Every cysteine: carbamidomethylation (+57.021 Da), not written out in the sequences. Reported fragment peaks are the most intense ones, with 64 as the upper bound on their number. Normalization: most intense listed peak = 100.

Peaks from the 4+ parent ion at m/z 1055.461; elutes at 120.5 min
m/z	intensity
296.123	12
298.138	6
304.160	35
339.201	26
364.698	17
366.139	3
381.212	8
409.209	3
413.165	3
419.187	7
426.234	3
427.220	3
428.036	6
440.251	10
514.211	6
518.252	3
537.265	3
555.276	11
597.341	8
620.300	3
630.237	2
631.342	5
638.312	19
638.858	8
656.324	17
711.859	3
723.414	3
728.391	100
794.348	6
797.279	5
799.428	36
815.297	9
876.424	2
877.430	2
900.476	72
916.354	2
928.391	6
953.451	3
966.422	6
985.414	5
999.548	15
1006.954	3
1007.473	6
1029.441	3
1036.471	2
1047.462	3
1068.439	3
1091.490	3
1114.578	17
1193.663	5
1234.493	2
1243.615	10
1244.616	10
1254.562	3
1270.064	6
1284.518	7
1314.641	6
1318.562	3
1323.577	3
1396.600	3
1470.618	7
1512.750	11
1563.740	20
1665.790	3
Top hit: ESPLQTPAEDGSEELGS(ph)ETSDAKST(ph)PTAEDVTAPLVDER
Confidence in the match: long shot
Next best: ESPLQTPAEDGSEELGS(ph)ETSDAKS(ph)TPTAEDVTAPLVDER (long shot); ESPLQTPAEDGSEELGSET(ph)SDAKST(ph)PTAEDVTAPLVDER (long shot); ESPLQTPAEDGSEELGS(ph)ETS(ph)DAKSTPTAEDVTAPLVDER (long shot)
Too few site-determining ions to place the modification firmly.
Neutral mass: 4217.815 Da
Annotation, assuming the first:
b3-H2O	296.12
internal PAE	298.14
y2	304.16
internal PLQ	339.20
y6(2+)	364.70
b4-H2O	409.21
internal PAED	413.17
y3	419.19
internal SPLQ	426.23
b4	427.22
internal PLQT	440.25
internal PTAED	514.21
y4	518.25
b5-H2O	537.27
b5	555.28
y5	631.34
b6-H2O	638.31
b6	656.32
y6	728.39
y7	799.43
y8	900.48
b9	953.45
y9	999.55
y20(2+)	1091.49
y10	1114.58
y11	1243.62
y11 M+1	1244.62
y12	1314.64
y24(2+)	1318.56
b13-H2O	1323.58
b14	1470.62
y14	1512.75

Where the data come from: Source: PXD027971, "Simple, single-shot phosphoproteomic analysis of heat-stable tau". Species listed for the study: Macaca mulatta and Rattus norvegicus. Conditions of this sample: material: dorsolateral prefrontal cortex; time: 19.5 years of age; age group: aged, low tau phosphorylation; extract: heat-stable fraction, TiO2 phosphopeptide enrichment. The proteins were cleaved with trypsin. The instrument in this experiment was Q Exactive.